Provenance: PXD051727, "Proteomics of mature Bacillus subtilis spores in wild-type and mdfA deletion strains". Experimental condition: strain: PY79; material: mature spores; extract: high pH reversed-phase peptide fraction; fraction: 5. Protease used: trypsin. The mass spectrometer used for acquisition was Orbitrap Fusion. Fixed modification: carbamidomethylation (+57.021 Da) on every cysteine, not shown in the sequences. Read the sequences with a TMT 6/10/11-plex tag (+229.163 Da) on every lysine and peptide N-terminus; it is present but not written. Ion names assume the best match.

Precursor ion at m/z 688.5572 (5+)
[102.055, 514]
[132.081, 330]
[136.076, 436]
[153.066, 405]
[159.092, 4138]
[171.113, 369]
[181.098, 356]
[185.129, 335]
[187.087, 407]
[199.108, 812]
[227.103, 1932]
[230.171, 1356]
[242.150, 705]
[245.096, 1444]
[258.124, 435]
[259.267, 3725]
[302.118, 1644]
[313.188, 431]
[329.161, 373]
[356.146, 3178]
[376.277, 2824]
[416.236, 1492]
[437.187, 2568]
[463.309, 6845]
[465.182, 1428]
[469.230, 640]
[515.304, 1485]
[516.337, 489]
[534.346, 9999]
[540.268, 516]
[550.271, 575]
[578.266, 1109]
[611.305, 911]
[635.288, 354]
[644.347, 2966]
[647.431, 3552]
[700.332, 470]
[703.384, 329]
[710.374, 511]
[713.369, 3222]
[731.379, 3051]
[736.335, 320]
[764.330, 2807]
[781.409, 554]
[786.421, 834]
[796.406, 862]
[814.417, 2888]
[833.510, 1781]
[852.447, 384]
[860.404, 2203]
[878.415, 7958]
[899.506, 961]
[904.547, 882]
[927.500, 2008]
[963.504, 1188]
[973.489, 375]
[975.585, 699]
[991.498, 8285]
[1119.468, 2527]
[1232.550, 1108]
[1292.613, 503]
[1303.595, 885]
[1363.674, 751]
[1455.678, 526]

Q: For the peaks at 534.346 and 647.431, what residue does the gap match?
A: The residue mass of leucine or isoleucine (L/I) is 113.084, which matches the gap of 113.085.

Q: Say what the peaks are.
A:
y1 +K 376.277
y2 +S 463.309
y3 +A 534.346
y4 +L 647.431
y5 +W 833.510
y6 +A 904.547
y7 +A 975.585
b2 +AD 416.236
b3 +V 515.304
b4 +E 644.347
b5 +S 731.379
b6 +M(ox) 878.415
b7 +I 991.498
b10 +PM(ox)G 1292.613
b11 +Y 1455.678
y3-H2O 516.337
y16-NH3++ 927.500
b5-H2O 713.369
b6-CH4SO 814.417
b6-H2O 860.404
b7-H2O 973.489
a5 703.384
a7 963.504
internal-IG 171.113
internal-IA 185.129
internal-EP-CO 199.108
internal-EP 227.103
internal-AAV 242.150
internal-PM(ox) 245.096
internal-AW 258.124
internal-PM(ox)G 302.118
internal-AAVA 313.188
internal-AAW 329.161
internal-EPE 356.146
internal-PM(ox)GY 465.182
internal-PEEI 469.230
internal-PEEIA 540.268
internal-PM(ox)GYI 578.266
internal-PEEIAA 611.305
internal-PM(ox)GYIG 635.288
E immonium 102.055
Y immonium 136.076
W immonium 159.092
tag ion 230.171

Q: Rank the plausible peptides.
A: ADVESM(ox)IPM(ox)GYIGEPEEIAAVAAWLASK
Estimated confidence: confident, 99%

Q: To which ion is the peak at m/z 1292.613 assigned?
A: The signal at m/z 1292.613 is annotated b10: the first 10 residues (ADVESMIPMG), charge 1+.

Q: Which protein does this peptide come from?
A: Glucose 1-dehydrogenase (gdh, P12310), residues 207 to 234.

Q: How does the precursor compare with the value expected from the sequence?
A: The theoretical value, m/z 688.5574, yields a relative error of -0.2 ppm.